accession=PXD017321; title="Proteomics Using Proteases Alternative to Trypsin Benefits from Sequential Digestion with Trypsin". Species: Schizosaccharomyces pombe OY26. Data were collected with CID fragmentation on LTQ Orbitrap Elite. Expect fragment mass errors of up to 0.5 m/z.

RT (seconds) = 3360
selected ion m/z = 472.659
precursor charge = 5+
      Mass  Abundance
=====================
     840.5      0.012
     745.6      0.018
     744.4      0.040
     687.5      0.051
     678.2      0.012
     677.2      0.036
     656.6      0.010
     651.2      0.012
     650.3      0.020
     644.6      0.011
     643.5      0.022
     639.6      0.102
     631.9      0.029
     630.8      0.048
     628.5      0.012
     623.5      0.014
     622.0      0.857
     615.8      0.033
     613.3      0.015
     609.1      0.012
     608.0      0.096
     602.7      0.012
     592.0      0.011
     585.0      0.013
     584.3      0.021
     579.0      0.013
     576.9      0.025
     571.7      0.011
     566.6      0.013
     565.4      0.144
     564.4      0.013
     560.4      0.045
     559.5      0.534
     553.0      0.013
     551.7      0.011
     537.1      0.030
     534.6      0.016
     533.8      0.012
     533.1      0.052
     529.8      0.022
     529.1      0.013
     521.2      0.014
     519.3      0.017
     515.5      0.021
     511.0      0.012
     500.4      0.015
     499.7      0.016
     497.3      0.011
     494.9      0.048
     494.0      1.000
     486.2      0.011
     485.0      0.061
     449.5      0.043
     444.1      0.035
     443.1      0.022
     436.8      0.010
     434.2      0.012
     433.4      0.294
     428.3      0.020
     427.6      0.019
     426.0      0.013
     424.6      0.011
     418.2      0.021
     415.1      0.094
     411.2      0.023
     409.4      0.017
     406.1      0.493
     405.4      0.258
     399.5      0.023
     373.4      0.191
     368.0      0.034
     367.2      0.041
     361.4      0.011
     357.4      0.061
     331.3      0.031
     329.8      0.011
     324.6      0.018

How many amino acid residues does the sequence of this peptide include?
Residues: 22.

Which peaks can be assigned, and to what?
ion	m/z
y3	331.3
b11(3+)	415.1
y10(2+)	494.0
y5	515.5
y11(2+)	559.5
b10(2+)	565.4
b11(2+)	622.0
b18(3+)	639.6
y6	643.5
y6 isotope	644.6
b12(2+)	687.5

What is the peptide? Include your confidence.
* DESRRKWGGGIMGGKTQALLAK | very strong